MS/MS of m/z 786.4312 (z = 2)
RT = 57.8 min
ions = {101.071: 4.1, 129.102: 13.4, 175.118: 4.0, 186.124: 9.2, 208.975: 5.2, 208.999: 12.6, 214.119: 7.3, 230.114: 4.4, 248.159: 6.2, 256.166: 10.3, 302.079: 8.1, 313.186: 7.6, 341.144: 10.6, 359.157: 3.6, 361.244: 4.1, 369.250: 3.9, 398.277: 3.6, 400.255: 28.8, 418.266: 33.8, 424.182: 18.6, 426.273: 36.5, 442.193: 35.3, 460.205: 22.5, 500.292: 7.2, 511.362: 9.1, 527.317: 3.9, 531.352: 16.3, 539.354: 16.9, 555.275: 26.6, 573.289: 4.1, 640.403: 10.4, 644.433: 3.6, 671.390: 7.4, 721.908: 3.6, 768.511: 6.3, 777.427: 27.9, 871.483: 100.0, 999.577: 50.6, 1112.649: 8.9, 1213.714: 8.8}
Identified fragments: 175.118 is y1 +R | 871.483 is y7 | 999.577 is y8 +K | 500.292 is y8(2+) | 1112.649 is y9 +I | 1213.714 is y10 +T | 671.390 is y11(2+) +Q | 721.908 is y12(2+) +T | 359.157 is b3 +ETQ | 460.205 is b4 +T | 573.289 is b5 +I | 341.144 is b3-18 | 442.193 is b4-18 | 555.275 is b5-18 | 777.427 is prec-18(2+) | 230.114 is int TQ | 101.071 is imm(Q)
Candidate peptides:
#1 ETQTIKPMINQIR - near certain
Calculated monoisotopic mass: 1570.8501 Da
Mass error: -1.4 ppm
Share of listed intensity explained: 54%
Protein match: 2,5-diketo-D-gluconic acid reductase (BSQ49_11720, A0A3S6QRQ7)
Residues: 161-173

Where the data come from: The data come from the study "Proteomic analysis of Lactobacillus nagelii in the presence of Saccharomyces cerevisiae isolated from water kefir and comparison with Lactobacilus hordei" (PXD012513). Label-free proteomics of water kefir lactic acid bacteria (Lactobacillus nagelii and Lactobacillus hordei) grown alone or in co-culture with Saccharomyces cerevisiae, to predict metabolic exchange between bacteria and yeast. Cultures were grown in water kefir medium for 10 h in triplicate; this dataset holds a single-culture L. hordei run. Sample conditions: organism: Liquorilactobacillus hordei; strain: TMW 1.1822; material: whole culture cells; treatment: none (single culture); time: 10 hour; medium: water kefir medium. Digestion was done with trypsin. Instrument and fragmentation method: Q Exactive HF, HCD.